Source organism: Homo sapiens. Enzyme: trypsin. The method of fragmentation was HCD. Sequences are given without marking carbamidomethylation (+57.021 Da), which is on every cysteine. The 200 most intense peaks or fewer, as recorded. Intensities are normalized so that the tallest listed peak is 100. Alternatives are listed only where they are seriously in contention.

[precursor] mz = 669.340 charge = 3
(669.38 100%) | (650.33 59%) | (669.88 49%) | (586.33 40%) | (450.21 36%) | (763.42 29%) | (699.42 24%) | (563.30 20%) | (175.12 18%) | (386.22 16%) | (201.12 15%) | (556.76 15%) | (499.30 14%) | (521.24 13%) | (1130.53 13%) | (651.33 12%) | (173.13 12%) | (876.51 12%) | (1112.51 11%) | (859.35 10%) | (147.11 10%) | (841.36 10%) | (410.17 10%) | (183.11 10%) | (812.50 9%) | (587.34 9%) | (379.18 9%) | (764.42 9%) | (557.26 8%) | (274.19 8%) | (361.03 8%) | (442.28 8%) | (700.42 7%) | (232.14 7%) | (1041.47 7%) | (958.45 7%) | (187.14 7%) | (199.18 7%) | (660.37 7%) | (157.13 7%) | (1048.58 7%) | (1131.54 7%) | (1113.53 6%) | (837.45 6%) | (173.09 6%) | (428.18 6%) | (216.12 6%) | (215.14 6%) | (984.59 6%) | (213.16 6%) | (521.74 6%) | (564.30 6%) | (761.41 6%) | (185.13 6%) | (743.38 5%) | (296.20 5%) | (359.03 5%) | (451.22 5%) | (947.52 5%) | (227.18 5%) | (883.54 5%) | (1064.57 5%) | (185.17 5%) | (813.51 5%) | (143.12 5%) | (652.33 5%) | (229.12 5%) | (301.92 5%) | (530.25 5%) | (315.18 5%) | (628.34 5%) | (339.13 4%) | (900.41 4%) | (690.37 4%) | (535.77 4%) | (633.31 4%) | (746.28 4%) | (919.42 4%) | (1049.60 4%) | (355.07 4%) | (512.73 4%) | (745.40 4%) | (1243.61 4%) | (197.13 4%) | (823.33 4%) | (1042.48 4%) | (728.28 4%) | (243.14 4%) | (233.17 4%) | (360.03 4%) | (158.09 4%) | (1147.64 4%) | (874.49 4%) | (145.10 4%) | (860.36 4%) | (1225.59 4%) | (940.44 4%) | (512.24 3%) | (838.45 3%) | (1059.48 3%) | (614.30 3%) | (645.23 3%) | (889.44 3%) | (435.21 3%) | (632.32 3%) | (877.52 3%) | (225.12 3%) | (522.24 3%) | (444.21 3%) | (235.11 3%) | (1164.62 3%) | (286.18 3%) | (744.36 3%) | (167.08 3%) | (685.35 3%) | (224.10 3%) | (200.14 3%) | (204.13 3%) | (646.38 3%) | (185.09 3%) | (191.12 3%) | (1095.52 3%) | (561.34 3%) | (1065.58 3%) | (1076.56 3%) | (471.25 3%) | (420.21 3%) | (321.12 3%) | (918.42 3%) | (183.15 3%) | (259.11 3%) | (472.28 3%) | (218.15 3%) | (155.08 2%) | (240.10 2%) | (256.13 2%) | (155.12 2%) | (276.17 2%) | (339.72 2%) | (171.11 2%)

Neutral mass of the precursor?
2004.998 Da; that is (m/z − 1.00728) times 3.

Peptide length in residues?
A total of 20 residues.

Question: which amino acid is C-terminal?
Arginine (R).

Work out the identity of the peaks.
145.10: internal-TA-CO | 155.08: internal-GP | 157.13: internal-AL-CO | 158.09: y1-NH3 | 167.08: internal-PS-H2O | 173.09: internal-TA | 173.13: internal-VT-CO | 175.12: y1 | 183.11: internal-VT-H2O | 185.09: internal-PS | 185.13: internal-AL | 185.17: internal-IV-CO | 187.14: internal-TI-CO | 197.13: internal-TI-H2O | 199.18: internal-LL-CO | 201.12: internal-VT | 213.16: internal-IV | 215.14: internal-TI | 227.18: internal-LL | 232.14: y2 | 256.13: internal-PSA | 286.18: internal-TAL | 315.18: y3-CH4SO | 339.13: b4-H2O | 379.18: y3 | 386.22: y4-CH4SO | 410.17: b5-H2O | 428.18: b5 | 450.21: y4 | 451.22: y4 isotope | 499.30: y5-CH4SO | 563.30: y5 | 564.30: y5 isotope | 586.33: y6-CH4SO | 587.34: y6-CH4SO isotope | 632.32: y6-H2O | 633.31: y6-NH3 | 645.23: b7 | 650.33: y6 | 651.33: y6 isotope | 652.33: y6 2nd isotope | 699.42: y7-CH4SO | 700.42: y7-CH4SO isotope | 728.28: b8-H2O | 745.40: y7-H2O | 746.28: b8 | 761.41: y14(2+) | 763.42: y7 | 764.42: y7 isotope | 812.50: y8-CH4SO | 813.51: y8-CH4SO isotope | 841.36: b9-H2O | 859.35: b9 | 860.36: b9 isotope | 876.51: y8 | 877.52: y8 isotope | 883.54: y9-CH4SO | 947.52: y9 | 984.59: y10-CH4SO | 1041.47: b11-H2O | 1042.48: b11-H2O isotope | 1048.58: y10 | 1049.60: y10 isotope | 1059.48: b11 | 1112.51: b12-H2O | 1130.53: b12 | 1131.54: b12 isotope | 1147.64: y11 | 1225.59: b13-H2O | 1243.61: b13

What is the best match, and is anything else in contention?
DGPSAGCTIVTALLSLAM[Oxidation]GR (confidence 99%)